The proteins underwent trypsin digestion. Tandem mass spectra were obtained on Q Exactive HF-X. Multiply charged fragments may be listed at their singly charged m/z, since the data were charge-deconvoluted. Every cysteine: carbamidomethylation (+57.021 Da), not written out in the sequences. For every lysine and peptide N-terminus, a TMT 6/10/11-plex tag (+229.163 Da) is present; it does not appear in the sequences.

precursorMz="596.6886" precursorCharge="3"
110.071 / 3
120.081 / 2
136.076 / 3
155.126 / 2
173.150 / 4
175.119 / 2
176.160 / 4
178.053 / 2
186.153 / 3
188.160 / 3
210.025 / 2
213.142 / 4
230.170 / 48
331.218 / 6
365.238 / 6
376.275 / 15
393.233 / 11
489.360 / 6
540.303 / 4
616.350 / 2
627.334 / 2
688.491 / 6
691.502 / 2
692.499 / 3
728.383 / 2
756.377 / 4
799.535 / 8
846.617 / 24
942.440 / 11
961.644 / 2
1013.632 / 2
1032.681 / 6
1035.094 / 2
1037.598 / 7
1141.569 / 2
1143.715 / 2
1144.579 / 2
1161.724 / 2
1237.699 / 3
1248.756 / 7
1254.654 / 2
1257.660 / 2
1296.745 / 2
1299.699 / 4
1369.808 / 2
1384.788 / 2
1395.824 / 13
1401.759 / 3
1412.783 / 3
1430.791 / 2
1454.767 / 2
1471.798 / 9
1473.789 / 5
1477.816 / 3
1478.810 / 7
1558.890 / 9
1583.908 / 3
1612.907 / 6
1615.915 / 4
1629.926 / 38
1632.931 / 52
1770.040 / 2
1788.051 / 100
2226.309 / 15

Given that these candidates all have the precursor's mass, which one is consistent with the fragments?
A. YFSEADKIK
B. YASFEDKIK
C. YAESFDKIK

A; YFSEADKIK. Matching the b and y ions to the spectrum gives 15 for A, 9 for B and 9 for C.

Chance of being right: 0.99
What each peak is: {"imm. F": 120.081, "imm. Y": 136.076, "tag ion": 230.170, "a1": 365.238, "y1": 376.275, "b1": 393.233, "y2": 489.360, "b2": 540.303, "b3": 627.334, "a4": 728.383, "b4": 756.377, "y3": 846.617, "b6": 942.440, "y4": 961.644, "y5": 1032.681, "y6-H2O": 1143.715, "y6": 1161.724, "y7": 1248.756, "b7": 1299.699, "a8": 1384.788, "y8": 1395.824, "b8": 1412.783, "precursor": 1788.051}